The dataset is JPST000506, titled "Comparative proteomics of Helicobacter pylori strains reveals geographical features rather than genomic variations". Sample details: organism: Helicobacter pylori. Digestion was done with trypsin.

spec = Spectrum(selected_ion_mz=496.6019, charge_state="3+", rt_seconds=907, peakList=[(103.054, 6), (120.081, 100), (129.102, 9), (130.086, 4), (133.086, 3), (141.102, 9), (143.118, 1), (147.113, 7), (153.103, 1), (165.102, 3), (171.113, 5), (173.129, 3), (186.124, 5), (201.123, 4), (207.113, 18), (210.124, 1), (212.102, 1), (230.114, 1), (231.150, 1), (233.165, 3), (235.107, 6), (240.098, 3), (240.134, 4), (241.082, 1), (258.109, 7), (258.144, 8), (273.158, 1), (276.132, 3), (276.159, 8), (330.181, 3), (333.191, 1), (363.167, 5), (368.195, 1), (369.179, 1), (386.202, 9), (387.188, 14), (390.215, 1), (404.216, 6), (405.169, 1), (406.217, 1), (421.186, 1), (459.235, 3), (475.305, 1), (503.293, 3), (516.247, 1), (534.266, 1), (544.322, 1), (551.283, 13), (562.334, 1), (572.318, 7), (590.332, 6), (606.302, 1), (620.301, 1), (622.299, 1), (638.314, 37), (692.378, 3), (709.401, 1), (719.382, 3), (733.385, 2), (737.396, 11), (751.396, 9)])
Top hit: [+57.0215]-KFGISFLSFQEK
Assignment confidence: 75%
Next best: K[+57.0215]FGISFLSFQEK (prob. 15%)
The peaks do not settle the modification site.
Labelled peaks for the leading candidate:
  120.081 F immonium
  129.102 y(1)-H2O
  130.086 y(1)-NH3
  143.118 int GI-CO
  147.113 y(1)
  171.113 int GI
  173.129 int IS-CO
  186.124 b(1)
  201.123 int IS
  207.113 int SF-CO
  230.114 int QE-CO
  235.107 int SF
  240.098 int QE-H2O
  258.109 int QE
  258.144 y(2)-H2O
  276.132 int FQ
  276.159 y(2)
  333.191 b(2)
  363.167 int SFQ
  386.202 y(3)-H2O
  387.188 y(3)-NH3
  390.215 b(3)
  404.216 y(3)
  475.305 a(4)
  503.293 b(4)
  534.266 y(4)-NH3
  551.283 y(4)
  562.334 a(5)
  572.318 b(5)-H2O
  590.332 b(5)
  620.301 y(5)-H2O
  638.314 y(5)
  709.401 a(6)
  719.382 b(6)-H2O
  733.385 y(6)-H2O
  737.396 b(6)
  751.396 y(6)